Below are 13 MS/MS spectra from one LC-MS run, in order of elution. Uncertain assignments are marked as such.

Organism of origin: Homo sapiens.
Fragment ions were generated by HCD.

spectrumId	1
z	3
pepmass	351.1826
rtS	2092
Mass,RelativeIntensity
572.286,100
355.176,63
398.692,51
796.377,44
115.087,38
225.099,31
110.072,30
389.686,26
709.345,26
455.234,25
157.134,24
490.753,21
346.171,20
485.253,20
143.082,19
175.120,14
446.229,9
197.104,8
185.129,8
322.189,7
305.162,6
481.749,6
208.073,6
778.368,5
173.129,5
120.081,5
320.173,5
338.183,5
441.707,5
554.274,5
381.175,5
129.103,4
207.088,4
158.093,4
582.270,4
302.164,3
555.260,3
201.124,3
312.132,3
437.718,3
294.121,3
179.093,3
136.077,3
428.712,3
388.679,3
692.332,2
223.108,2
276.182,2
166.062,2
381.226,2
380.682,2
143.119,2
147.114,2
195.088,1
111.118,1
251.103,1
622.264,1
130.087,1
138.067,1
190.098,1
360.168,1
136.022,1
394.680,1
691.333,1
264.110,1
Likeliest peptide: AALSHSYFR (99%)
PTMs: none
Formula: C48H70N14O13
Share of listed intensity explained: 91%
Precursor neutral mass: 1050.526 Da
Order not shown by the fragments: none
Matched peaks: 110.072: Imm-H | 115.087: a2+ | 120.081: Imm-F | 136.077: Imm-Y | 143.082: b2+ | 157.134: internal AL-CO | 158.093: y1-NH3+ | 173.129: internal LS-CO | 175.120: y1+ | 185.129: internal AL | 197.104: internal SH-CO | 201.124: internal LS | 207.088: internal SH-H2O | 223.108: internal SY-CO | 225.099: internal SH | 251.103: internal SY | 294.121: internal SHS-H2O | 305.162: y2-NH3+ | 312.132: internal SHS | 320.173: internal LSH-H2O | 322.189: y2+ | 338.183: internal LSH | 346.171: y5-H2O++ | 355.176: y5++ | 389.686: y6-H2O++ | 398.692: y6++ | 446.229: y7-H2O++ | 455.234: y7++ | 481.749: y8-H2O++ | 485.253: y3+ | 490.753: y8++ | 554.274: y4-H2O+ | 555.260: y4-NH3+ | 572.286: y4+ | 691.333: y5-H2O+ | 709.345: y5+ | 778.368: y6-H2O+ | 796.377: y6+

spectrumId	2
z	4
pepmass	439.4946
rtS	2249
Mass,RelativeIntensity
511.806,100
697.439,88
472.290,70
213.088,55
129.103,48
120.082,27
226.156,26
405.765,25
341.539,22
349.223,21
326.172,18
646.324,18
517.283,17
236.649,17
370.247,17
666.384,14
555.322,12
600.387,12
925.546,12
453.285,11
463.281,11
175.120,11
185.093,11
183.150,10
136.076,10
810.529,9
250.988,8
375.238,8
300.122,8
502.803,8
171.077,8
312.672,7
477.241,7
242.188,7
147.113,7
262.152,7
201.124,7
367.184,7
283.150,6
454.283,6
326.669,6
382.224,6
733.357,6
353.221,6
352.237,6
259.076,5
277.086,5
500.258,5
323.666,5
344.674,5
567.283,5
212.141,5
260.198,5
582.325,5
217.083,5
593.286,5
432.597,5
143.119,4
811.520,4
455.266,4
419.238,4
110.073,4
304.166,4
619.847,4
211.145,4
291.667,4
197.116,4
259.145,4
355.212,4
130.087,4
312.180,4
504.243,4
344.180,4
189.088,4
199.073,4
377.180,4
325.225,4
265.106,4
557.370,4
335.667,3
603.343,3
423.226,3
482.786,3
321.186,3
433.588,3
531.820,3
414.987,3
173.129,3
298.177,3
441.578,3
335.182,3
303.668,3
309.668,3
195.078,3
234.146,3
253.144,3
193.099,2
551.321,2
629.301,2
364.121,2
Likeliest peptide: KLQM(ox)ESPDLPKPLSR (99%)
PTMs: oxidation on M4
Formula: C76H131N21O24S
Share of listed intensity explained: 71%
Precursor neutral mass: 1753.949 Da
Order not shown by the fragments: K1-L2
Matched peaks: 173.129: internal LS-CO | 175.120: y1+ | 183.150: internal LP-CO | 185.093: internal SP | 189.088: internal ES-CO | 199.073: internal ES-H2O | 201.124: internal LS | 211.145: internal LP | 213.088: internal PD | 217.083: internal ES | 226.156: internal PK | 236.649: y4++ | 242.188: b2+ | 259.076: internal M(ox)E-H2O | 259.145: b4++ | 262.152: y2+ | 277.086: internal M(ox)E | 298.177: internal PLS | 300.122: internal SPD | 323.666: b5++ | 326.172: internal PDL | 341.539: y9+++ | 349.223: y6++ | 352.237: b3-H2O+ | 353.221: b3-NH3+ | 364.121: internal M(ox)ES | 367.184: b6++ | 370.247: b3+ | 375.238: y3+ | 405.765: y7++ | 423.226: internal PDLP | 453.285: b4-CH4SO+ | 454.283: y4-H2O+ | 455.266: y4-NH3+ | 463.281: y8++ | 472.290: y4+ | 500.258: b4-NH3+ | 502.803: y9-H2O++ | 511.806: y9++ | 517.283: b4+ | 551.321: internal PDLPK | 555.322: y10++ | 582.325: b5-CH4SO+ | 600.387: y5+ | 619.847: y11++ | 629.301: b5-NH3+ | 646.324: b5+ | 697.439: y6+ | 733.357: b6+ | 810.529: y7+ | 925.546: y8+

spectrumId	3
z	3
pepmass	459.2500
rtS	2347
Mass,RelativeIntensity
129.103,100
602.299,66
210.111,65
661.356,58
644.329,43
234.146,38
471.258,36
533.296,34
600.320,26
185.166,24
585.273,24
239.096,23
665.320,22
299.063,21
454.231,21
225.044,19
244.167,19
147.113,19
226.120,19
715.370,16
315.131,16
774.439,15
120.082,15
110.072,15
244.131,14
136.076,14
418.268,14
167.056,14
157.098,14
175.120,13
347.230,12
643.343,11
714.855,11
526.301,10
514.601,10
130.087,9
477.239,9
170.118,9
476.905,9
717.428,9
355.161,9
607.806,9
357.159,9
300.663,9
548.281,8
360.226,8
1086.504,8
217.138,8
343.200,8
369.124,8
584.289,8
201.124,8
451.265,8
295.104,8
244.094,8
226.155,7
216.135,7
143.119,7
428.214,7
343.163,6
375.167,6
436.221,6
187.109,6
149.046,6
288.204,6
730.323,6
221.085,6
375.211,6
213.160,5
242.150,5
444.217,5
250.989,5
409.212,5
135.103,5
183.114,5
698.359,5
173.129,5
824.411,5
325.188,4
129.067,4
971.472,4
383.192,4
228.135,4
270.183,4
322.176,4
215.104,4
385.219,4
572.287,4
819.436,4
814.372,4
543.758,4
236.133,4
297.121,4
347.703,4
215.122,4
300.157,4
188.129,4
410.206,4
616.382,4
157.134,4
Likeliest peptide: KDVQMLQDAISK (99%)
PTMs: none
Formula: C58H102N16O20S
Share of listed intensity explained: 48%
Precursor neutral mass: 1374.728 Da
Order not shown by the fragments: K1-D2
Matched peaks: 129.103: y1-H2O+ | 130.087: y1-NH3+ | 147.113: y1+ | 201.124: y4-NH3++ | 216.135: a2+ | 226.120: b2-H2O+ | 234.146: y2+ | 236.133: b4++ | 244.131: b2+ | 300.157: internal DAI | 315.131: internal QDA | 322.176: y6-H2O++ | 325.188: b3-H2O+ | 343.163: internal DVQ | 343.200: b3+ | 347.230: y3+ | 418.268: y4+ | 428.214: internal LQDA | 454.231: b4-NH3+ | 471.258: b4+ | 533.296: y5+ | 584.289: b5-H2O+ | 585.273: b5-NH3+ | 602.299: b5+ | 643.343: y6-H2O+ | 644.329: y6-NH3+ | 661.356: y6+ | 698.359: b6-NH3+ | 774.439: y7+

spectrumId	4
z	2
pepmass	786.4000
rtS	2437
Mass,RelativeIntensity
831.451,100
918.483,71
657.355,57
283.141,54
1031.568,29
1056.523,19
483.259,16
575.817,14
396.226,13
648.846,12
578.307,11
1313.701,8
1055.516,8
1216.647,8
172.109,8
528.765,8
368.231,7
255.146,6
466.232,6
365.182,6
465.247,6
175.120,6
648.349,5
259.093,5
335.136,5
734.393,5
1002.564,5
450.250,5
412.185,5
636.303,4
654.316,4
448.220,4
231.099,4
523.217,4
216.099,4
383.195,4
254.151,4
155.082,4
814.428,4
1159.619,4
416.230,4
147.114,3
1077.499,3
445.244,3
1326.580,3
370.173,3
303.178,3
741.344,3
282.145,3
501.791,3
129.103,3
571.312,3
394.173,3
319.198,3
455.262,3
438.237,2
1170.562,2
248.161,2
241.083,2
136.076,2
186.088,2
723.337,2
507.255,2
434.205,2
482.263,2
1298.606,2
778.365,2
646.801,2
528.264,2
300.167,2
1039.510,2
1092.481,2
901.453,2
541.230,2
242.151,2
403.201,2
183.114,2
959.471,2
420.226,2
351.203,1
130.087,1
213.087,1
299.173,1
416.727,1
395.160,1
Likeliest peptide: EEPGQLSPGVQFQR (99%)
PTMs: none
Formula: C68H106N20O23
Share of listed intensity explained: 72%
Precursor neutral mass: 1570.785 Da
Order not shown by the fragments: G9-V10
Matched peaks: 155.082: internal PG | 175.120: y1+ | 186.088: internal GQ | 231.099: a2+ | 241.083: b2-H2O+ | 242.151: internal QL | 254.151: internal PGV | 259.093: b2+ | 283.141: internal PGQ | 299.173: internal GQL | 303.178: y2+ | 395.160: b4-H2O+ | 396.226: internal PGQL | 412.185: internal EPGQ | 416.230: y7++ | 450.250: y3+ | 483.259: internal PGQLS | 523.217: b5-H2O+ | 541.230: b5+ | 571.312: y10-H2O++ | 578.307: y4+ | 636.303: b6-H2O+ | 648.349: y12-H2O++ | 648.846: y12-NH3++ | 654.316: b6+ | 657.355: y12++ | 723.337: b7-H2O+ | 734.393: y6+ | 741.344: b7+ | 814.428: y7-NH3+ | 831.451: y7+ | 901.453: y8-NH3+ | 918.483: y8+ | 1031.568: y9+ | 1159.619: y10+ | 1216.647: y11+ | 1313.701: y12+

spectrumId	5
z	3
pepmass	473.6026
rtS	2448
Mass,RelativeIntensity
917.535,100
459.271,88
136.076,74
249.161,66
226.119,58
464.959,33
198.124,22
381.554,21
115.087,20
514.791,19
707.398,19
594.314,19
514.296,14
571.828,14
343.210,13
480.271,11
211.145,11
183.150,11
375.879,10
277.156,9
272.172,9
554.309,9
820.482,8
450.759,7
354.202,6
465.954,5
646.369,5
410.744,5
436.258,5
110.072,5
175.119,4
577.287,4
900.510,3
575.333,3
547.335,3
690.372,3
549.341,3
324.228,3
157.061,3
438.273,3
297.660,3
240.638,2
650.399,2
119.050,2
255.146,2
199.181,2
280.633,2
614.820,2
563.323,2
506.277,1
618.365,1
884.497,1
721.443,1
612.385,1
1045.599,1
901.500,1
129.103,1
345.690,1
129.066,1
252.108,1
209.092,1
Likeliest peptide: YLPQPLINHAPR (99%)
PTMs: none
Formula: C66H103N19O16
Share of listed intensity explained: 84%
Precursor neutral mass: 1417.786 Da
Order not shown by the fragments: Y1-L2
Matched peaks: 110.072: Imm-H | 136.076: Imm-Y | 175.119: y1+ | 183.150: internal LP-CO | 198.124: internal PQ-CO | 211.145: internal LP | 226.119: internal PQ | 240.638: y4++ | 249.161: a2+ | 252.108: internal NH | 255.146: y2-NH3+ | 272.172: y2+ | 277.156: b2+ | 297.660: y5++ | 324.228: internal PLI | 343.210: y3+ | 345.690: y6-NH3++ | 354.202: y6++ | 381.554: y10+++ | 410.744: y7++ | 436.258: internal LPQP | 438.273: internal PLIN | 450.759: y8-NH3++ | 459.271: y8++ | 480.271: y4+ | 514.791: y9-NH3++ | 549.341: internal PQPLI | 571.828: y10++ | 575.333: internal PLINH | 577.287: y5-NH3+ | 594.314: y5+ | 646.369: internal PLINHA | 690.372: y6-NH3+ | 707.398: y6+ | 820.482: y7+ | 900.510: y8-NH3+ | 917.535: y8+ | 1045.599: y9+

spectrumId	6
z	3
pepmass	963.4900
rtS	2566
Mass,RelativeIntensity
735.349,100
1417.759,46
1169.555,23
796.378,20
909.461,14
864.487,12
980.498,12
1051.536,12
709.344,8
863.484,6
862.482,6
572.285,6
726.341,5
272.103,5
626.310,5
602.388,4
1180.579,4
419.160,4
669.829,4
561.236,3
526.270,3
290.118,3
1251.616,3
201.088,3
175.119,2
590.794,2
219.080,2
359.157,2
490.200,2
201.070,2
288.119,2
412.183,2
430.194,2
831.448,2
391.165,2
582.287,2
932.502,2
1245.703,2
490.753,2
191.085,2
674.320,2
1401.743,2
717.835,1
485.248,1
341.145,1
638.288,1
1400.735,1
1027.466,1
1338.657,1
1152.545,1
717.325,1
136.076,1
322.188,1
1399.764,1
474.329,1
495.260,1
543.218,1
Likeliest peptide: (ac)-LSSLLLYESKSRMSAEAALSHSYFR (99%)
PTMs: acetylation on the N-terminus
Formula: C128H202N34O40S
Share of listed intensity explained: 62%
Precursor neutral mass: 2887.448 Da
Order not shown by the fragments: L1-R12
Matched peaks: 136.076: Imm-Y | 175.119: y1+ | 191.085: internal MS-CO | 201.070: internal MS-H2O | 201.088: internal AE | 219.080: internal MS | 288.119: internal SAE | 290.118: internal MSA | 322.188: y2+ | 359.157: internal SAEA | 419.160: internal MSAE | 485.248: y3+ | 490.753: y8++ | 526.270: y9++ | 572.285: y4+ | 590.794: y10++ | 626.310: y11++ | 669.829: y12++ | 709.344: y5+ | 726.341: y13-H2O++ | 735.349: y13++ | 796.378: y6+ | 909.461: y7+ | 980.498: y8+ | 1051.536: y9+ | 1180.579: y10+ | 1251.616: y11+ | 1338.657: y12+

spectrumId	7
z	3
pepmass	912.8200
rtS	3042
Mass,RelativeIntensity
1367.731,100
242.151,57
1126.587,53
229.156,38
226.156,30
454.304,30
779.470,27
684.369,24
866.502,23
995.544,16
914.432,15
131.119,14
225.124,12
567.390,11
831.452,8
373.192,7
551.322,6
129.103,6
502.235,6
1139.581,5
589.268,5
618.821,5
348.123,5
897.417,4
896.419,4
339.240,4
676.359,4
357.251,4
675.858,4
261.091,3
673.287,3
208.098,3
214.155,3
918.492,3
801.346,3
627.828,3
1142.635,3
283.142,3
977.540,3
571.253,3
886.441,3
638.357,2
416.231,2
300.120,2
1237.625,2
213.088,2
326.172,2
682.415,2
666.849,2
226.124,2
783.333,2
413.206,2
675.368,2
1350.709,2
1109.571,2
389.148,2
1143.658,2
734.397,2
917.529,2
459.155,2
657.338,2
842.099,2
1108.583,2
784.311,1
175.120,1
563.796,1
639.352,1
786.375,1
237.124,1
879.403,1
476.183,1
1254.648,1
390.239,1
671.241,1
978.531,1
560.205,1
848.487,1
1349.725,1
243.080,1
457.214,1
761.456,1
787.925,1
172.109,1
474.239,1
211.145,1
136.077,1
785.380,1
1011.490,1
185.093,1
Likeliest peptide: DIRLPQEFLQ(deam)KLQMESPDLPKPL (30%); DIRLPQEFLQKLQMESPDLPKPL picked at isotope +1 (30%); DIRLPQ(deam)EFLQKLQMESPDLPKPL (20%); DIR(cit)LPQEFLQKLQMESPDLPKPL (10%)
Precursor neutral mass: 2735.438 Da
Matched peaks under the best match: 185.093: internal SP | 211.145: y2-H2O+ | 213.088: internal PD | 214.155: internal LQ-CO | 226.156: internal PK | 229.156: y2+ | 242.151: internal LQ | 243.080: internal ME-H2O | 261.091: internal ME | 300.120: internal SPD | 326.172: internal PDL | 339.240: y3-H2O+ | 348.123: internal MES | 357.251: y3+ | 373.192: internal LQM | 389.148: internal QME | 390.239: y7++ | 413.206: internal SPDL | 454.304: y4+ | 476.183: internal QMES | 502.235: internal PQEF | 551.322: internal PDLPK | 563.796: y10++ | 567.390: y5+ | 618.821: y11-H2O++ | 627.828: y11++ | 675.368: y12-H2O++ | 675.858: y12-NH3++ | 676.359: y12-NH3++ isotope | 682.415: y6+ | 684.369: y12++ | 761.456: y7-H2O+ | 779.470: y7+ | 848.487: y8-H2O+ | 866.502: y8+ | 977.540: y9-H2O+ | 995.544: y9+ | 1108.583: y10-H2O+ | 1126.587: y10+ | 1237.625: y11-NH3+ | 1254.648: y11+ | 1349.725: y12-H2O+ | 1350.709: y12-NH3+ | 1367.731: y12+

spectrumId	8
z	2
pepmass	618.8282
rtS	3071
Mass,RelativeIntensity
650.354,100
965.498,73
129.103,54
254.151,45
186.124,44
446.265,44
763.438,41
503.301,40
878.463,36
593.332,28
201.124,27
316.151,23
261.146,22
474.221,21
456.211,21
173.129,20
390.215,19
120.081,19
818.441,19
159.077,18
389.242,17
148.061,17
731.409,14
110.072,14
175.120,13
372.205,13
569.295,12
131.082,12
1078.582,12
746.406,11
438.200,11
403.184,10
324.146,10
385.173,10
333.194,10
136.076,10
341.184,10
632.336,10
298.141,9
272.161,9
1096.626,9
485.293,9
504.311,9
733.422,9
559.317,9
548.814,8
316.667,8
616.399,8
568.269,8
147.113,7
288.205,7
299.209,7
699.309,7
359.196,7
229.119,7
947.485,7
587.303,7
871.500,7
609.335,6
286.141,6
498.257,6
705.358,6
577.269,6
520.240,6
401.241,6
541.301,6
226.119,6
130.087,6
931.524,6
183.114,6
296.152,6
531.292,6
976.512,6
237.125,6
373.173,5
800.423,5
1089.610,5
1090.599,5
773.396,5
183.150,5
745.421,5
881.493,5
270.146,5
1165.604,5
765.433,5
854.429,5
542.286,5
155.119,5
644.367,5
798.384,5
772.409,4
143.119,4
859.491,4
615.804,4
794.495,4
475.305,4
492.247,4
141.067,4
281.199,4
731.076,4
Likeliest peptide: ASLSDIGFGKLE (99%)
PTMs: none
Formula: C55H89N13O19
Share of listed intensity explained: 62%
Precursor neutral mass: 1235.642 Da
Order not shown by the fragments: none
Matched peaks: 120.081: Imm-F | 131.082: a2+ | 141.067: b2-H2O+ | 148.061: y1+ | 159.077: b2+ | 173.129: internal SL-CO | 183.114: internal SL-H2O | 186.124: internal GK | 201.124: internal SL | 229.119: internal DI | 254.151: b3-H2O+ | 261.146: y2+ | 272.161: b3+ | 286.141: internal DIG | 298.141: internal LSD-H2O | 299.209: internal GKL | 316.151: internal LSD | 333.194: internal FGK | 341.184: b4-H2O+ | 359.196: b4+ | 373.173: internal SDIG | 389.242: y3+ | 390.215: internal GFGK | 403.184: internal SLSD | 446.265: y4+ | 456.211: b5-H2O+ | 474.221: b5+ | 569.295: b6-H2O+ | 587.303: b6+ | 593.332: y5+ | 632.336: y6-H2O+ | 650.354: y6+ | 745.421: y7-H2O+ | 746.406: y7-NH3+ | 763.438: y7+ | 878.463: y8+ | 947.485: y9-H2O+ | 965.498: y9+ | 976.512: b10+ | 1078.582: y10+ | 1165.604: y11+

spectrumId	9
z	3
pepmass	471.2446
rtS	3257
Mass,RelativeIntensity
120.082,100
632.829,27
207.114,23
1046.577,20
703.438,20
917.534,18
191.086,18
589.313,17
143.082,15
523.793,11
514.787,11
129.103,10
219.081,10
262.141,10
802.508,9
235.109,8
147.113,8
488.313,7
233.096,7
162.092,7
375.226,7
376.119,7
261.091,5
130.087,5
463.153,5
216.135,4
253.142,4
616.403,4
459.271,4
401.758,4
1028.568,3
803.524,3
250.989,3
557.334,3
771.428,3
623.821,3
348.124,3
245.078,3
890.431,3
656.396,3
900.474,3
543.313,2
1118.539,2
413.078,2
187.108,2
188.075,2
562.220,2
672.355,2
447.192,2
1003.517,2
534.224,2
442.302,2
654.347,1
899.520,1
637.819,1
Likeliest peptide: FSMEDVSKRLSL (90%)
PTMs: none
Formula: C61H102N16O20S
Share of listed intensity explained: 63%
Precursor neutral mass: 1410.712 Da
Order not shown by the fragments: R9-L12
Matched peaks: 120.082: Imm-F | 187.108: internal VS | 207.114: a2+ | 235.109: b2+ | 401.758: y7++ | 459.271: y8++ | 488.313: y4+ | 514.787: y9-H2O++ | 523.793: y9++ | 589.313: y10++ | 616.403: y5+ | 623.821: y11-H2O++ | 632.829: y11++ | 703.438: y6+ | 802.508: y7+ | 899.520: y8-H2O+ | 917.534: y8+ | 1028.568: y9-H2O+ | 1046.577: y9+

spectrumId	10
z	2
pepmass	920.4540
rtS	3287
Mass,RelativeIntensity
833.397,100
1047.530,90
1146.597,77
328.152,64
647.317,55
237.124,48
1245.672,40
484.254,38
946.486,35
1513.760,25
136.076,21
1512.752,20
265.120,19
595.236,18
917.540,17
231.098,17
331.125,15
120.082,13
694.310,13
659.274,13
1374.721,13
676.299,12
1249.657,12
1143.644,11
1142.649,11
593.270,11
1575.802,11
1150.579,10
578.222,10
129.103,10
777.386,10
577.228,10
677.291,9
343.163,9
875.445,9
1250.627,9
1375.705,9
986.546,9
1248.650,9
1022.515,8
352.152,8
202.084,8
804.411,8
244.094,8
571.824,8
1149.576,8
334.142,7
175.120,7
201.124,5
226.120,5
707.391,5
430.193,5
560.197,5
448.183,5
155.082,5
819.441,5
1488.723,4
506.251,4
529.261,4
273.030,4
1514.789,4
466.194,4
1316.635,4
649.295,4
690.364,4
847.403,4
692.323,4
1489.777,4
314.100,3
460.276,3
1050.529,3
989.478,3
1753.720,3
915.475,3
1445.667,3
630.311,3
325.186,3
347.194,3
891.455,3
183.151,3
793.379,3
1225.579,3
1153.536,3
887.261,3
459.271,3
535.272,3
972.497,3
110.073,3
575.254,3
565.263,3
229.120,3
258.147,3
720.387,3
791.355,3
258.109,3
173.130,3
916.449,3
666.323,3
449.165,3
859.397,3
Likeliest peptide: TYSNEVVTLWYRPPD (99%)
PTMs: none
Formula: C85H122N20O26
Share of listed intensity explained: 69%
Precursor neutral mass: 1838.893 Da
Order not shown by the fragments: T1-Y2, P14-D15
Matched peaks: 136.076: Imm-Y | 173.130: internal VT-CO | 201.124: internal VT | 202.084: internal SN | 229.120: internal EV | 231.098: y2+ | 237.124: a2+ | 244.094: internal NE | 265.120: b2+ | 328.152: y3+ | 331.125: internal SNE | 334.142: b3-H2O+ | 343.163: internal NEV | 352.152: b3+ | 430.193: internal SNEV | 448.183: b4-H2O+ | 449.165: b4-NH3+ | 466.194: b4+ | 484.254: y4+ | 506.251: internal WYR | 577.228: b5-H2O+ | 595.236: b5+ | 647.317: y5+ | 676.299: b6-H2O+ | 694.310: b6+ | 793.379: b7+ | 833.397: y6+ | 946.486: y7+ | 1047.530: y8+ | 1146.597: y9+ | 1245.672: y10+ | 1374.721: y11+ | 1512.752: b12+ | 1513.760: b12+ isotope | 1575.802: y13+

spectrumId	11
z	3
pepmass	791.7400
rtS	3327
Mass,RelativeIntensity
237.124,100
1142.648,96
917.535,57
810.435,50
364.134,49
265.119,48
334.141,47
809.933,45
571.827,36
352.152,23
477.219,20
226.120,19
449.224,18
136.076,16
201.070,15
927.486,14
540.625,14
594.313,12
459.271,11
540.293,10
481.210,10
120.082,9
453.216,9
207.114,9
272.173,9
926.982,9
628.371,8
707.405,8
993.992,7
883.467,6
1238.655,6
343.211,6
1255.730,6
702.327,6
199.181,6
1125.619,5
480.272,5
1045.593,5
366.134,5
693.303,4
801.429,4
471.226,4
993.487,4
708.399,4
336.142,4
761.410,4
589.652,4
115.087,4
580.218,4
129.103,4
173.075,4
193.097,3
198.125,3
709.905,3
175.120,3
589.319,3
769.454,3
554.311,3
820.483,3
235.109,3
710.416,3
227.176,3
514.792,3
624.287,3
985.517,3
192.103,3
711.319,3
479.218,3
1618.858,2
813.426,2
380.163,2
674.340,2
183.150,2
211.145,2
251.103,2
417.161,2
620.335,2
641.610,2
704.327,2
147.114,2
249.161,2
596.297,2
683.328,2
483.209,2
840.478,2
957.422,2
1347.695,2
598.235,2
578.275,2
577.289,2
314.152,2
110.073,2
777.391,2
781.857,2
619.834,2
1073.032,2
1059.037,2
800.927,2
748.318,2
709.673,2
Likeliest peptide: (carb)-RTYSFPC(cam)YLPQPLINHAPR (99%)
PTMs: carbamylation on the N-terminus and carbamidomethylation on C7
Formula: C108H161N31O28S
Share of listed intensity explained: 38%
Precursor neutral mass: 2372.198 Da
Order not shown by the fragments: R1-C7
Matched peaks: 110.073: Imm-H | 120.082: Imm-F | 136.076: Imm-Y | 175.120: y1+ | 272.173: y2+ | 334.141: internal TYS-H2O | 343.211: y3+ | 352.152: internal TYS | 459.271: y8++ | 480.272: y4+ | 514.792: y9-NH3++ | 571.827: y10++ | 577.289: y5-NH3+ | 594.313: y5+ | 628.371: y11++ | 707.405: y6+ | 709.905: y12++ | 820.483: y7+ | 917.535: y8+ | 1045.593: y9+ | 1125.619: y10-NH3+ | 1142.648: y10+ | 1255.730: y11+

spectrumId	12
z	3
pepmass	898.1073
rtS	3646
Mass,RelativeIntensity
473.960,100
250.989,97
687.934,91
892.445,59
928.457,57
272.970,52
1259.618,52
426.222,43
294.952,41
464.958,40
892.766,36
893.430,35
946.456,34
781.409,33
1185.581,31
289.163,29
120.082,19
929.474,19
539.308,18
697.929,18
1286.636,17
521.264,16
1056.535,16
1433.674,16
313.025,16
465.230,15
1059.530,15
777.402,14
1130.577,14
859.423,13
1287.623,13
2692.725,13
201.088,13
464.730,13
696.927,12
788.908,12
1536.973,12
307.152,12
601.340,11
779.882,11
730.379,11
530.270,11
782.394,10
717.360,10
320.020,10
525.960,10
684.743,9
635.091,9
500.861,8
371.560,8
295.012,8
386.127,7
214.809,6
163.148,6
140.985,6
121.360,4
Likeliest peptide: RTETIEESLAEFTEQFNQLHNR (99%)
PTMs: none
Formula: C115H178N34O41
Share of listed intensity explained: 42%
Precursor neutral mass: 2691.300 Da
Order not shown by the fragments: R1-I5, N17-Q18, N21-R22
Matched peaks: 120.082: Imm-F | 201.088: internal AE | 289.163: y2+ | 426.222: y3+ | 464.730: b8-H2O++ | 521.264: b9-H2O++ | 530.270: b9++ | 539.308: y4+ | 601.340: b5+ | 717.360: y11++ | 730.379: b6+ | 781.409: y6+ | 859.423: b7+ | 892.445: prec-NH3+++ | 928.457: y7+ | 946.456: b8+ | 1056.535: y8+ | 1059.530: b9+ | 1130.577: b10+ | 1185.581: y9+ | 1259.618: b11+ | 1286.636: y10+ | 1433.674: y11+

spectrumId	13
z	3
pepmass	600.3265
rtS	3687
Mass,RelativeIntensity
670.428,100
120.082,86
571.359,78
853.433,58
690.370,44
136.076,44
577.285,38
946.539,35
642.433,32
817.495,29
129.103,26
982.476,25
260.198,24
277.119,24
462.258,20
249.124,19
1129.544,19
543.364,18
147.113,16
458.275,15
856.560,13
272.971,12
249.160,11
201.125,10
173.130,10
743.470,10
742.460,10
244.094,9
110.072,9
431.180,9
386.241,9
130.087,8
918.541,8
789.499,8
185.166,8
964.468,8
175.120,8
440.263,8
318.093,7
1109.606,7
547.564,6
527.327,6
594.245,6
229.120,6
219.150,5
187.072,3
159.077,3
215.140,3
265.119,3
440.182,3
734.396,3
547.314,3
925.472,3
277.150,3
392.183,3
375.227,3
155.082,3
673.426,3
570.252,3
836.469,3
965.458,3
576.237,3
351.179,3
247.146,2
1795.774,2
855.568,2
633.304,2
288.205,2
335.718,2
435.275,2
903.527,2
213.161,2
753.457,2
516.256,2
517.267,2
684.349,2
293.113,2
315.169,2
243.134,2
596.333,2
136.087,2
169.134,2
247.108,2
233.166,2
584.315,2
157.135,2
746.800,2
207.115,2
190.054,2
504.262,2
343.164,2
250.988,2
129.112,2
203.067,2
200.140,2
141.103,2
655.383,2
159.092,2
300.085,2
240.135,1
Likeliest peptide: RSLTLVFEYLDSDLK (99%)
PTMs: none
Formula: C82H131N19O26
Share of listed intensity explained: 82%
Precursor neutral mass: 1797.958 Da
Order not shown by the fragments: R1-T4
Matched peaks: 120.082: Imm-F | 129.103: y1-H2O+ | 129.112: a1+ | 130.087: y1-NH3+ | 136.076: Imm-Y | 147.113: y1+ | 173.130: internal SL-CO | 185.166: internal LV-CO | 201.125: internal SL | 203.067: internal DS | 213.161: internal LV | 215.140: internal LT | 219.150: internal VF-CO | 229.120: internal LD | 247.146: internal VF | 249.124: internal FE-CO | 260.198: y2+ | 265.119: internal EY-CO | 277.119: internal FE | 293.113: internal EY | 300.085: internal DSD-H2O | 318.093: internal DSD | 335.718: b6++ | 375.227: y3+ | 392.183: internal YLD | 431.180: internal LDSD | 440.182: internal FEY | 440.263: b4-H2O+ | 458.275: b4+ | 462.258: y4+ | 543.364: a5+ | 571.359: b5+ | 577.285: y5+ | 642.433: a6+ | 670.428: b6+ | 690.370: y6+ | 789.499: a7+ | 817.495: b7+ | 853.433: y7+ | 918.541: a8+ | 946.539: b8+ | 964.468: y8-H2O+ | 965.458: y8-NH3+ | 982.476: y8+ | 1109.606: b9+ | 1129.544: y9+